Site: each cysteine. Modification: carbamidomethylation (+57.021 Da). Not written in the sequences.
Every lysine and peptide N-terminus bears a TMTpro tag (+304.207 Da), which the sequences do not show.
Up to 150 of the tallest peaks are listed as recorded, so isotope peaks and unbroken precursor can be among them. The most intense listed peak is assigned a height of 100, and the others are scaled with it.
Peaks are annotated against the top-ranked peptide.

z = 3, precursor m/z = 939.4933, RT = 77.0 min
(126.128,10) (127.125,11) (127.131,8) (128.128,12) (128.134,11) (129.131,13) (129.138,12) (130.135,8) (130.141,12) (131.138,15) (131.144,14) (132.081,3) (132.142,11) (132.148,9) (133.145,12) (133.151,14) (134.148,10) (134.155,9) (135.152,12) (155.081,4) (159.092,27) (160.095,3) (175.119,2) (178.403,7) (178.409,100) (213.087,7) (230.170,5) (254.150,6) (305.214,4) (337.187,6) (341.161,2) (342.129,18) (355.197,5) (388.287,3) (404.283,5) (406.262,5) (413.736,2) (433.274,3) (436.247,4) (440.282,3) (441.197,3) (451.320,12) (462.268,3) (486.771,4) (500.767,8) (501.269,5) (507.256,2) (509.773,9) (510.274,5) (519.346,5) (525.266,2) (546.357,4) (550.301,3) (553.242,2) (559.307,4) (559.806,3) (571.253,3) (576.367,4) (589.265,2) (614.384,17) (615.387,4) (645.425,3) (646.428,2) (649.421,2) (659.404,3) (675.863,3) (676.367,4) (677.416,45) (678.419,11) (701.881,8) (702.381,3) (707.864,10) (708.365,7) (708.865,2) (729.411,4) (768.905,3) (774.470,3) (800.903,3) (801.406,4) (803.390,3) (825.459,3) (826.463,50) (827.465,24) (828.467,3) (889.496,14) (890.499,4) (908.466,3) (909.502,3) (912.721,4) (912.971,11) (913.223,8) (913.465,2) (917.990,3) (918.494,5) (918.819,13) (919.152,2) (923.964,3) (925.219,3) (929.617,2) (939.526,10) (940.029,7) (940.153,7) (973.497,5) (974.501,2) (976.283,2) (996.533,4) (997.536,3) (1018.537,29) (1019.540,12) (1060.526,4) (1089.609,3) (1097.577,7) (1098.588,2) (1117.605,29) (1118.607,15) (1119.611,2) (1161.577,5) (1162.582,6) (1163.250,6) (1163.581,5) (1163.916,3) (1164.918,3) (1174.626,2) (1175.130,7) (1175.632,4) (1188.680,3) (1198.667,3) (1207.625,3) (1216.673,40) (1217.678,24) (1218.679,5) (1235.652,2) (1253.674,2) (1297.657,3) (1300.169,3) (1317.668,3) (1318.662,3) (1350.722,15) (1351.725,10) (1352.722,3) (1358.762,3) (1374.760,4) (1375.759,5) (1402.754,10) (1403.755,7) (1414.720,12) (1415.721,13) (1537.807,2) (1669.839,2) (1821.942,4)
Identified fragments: y1 451.320; y2 614.384; y3 729.411; y4 826.463; y4 2+ 413.736; y5 973.497; y6 1060.526; y7 1161.577; y9 1317.668; y10 1414.720; y10 2+ 707.864; y11 2+ 800.903; b1 406.262; b2 519.346; b3 576.367; b4 677.416; b5 774.470; b6 889.496; b7 1018.537; b8 1117.605; b9 1216.673; b10 1402.754; y5-CH4SO 909.502; y6-CH4SO 996.533; y7-CH4SO 1097.577; y9-CH4SO 1253.674; y10-CH4SO 1350.722; y10-CH4SO 2+ 675.863; y11-CH4SO 2+ 768.905; b4-H2O 659.404; b9-H2O 1198.667; a4 649.421; a8 1089.609; a9 1188.680; a10 1374.760; int PG 155.081; int PD 213.087; int PGV 254.150; int WPG 341.161; int PDE 342.129; int PGVT 355.197; int PDEV 441.197; int PGVTSM(+15.99) 589.265; immonium W 159.092; intact tag 305.214; tag reporter 126.128; tag reporter 127.125; tag reporter 127.131; tag reporter 128.128; tag reporter 128.134; tag reporter 129.131; tag reporter 129.138; tag reporter 130.135; tag reporter 130.141; tag reporter 131.138; tag reporter 131.144; tag reporter 132.142; tag reporter 132.148; tag reporter 133.145; tag reporter 133.151; tag reporter 134.148; tag reporter 134.155; tag reporter 135.152; immonium W iso1 160.095; y2 iso1 615.387; y10-CH4SO 2+ iso1 676.367; b4 iso1 678.419; y10 2+ iso1 708.365; y10 2+ iso2 708.865; y11 2+ iso1 801.406; y4 iso1 827.465; y4 iso2 828.467; b6 iso1 890.499; y5 iso1 974.501; y6-CH4SO iso1 997.536; b7 iso1 1019.540; y7-CH4SO iso1 1098.588; b8 iso1 1118.607; b8 iso2 1119.611; y7 iso1 1162.582; y7 iso2 1163.581; b9 iso1 1217.678; b9 iso2 1218.679; y9 iso1 1318.662; y10-CH4SO iso1 1351.725; y10-CH4SO iso2 1352.722; a10 iso1 1375.759; b10 iso1 1403.755; y10 iso1 1415.721
Peptide call: TLGTPDEVVWPGVTSM(+15.99)PDYK
Assignment confidence: 99%
Mods: oxidation on M16 | Elemental formula: C115[13C]14H200N24[15N]4O39S | Error: -0.7 ppm | Bonds covered: 18 of 19 | Protein: Cyclin-dependent kinase 2 (CDK2, P24941) | Protein's organism: Homo sapiens

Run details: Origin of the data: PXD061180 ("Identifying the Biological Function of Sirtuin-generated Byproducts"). The sample comes from Homo sapiens. Experimental condition: strain: HCT116; material: cell lysate; extract: soluble fraction after 48-58 °C heat gradient; multiplexed treatments: water control, O-acetyl-ADP-ribose, ADP-ribose, nicotinamide, NAD, AMP (1 mM each). Digestion protease: trypsin. Fragmentation by HCD; spectra measured on Orbitrap Fusion Lumos.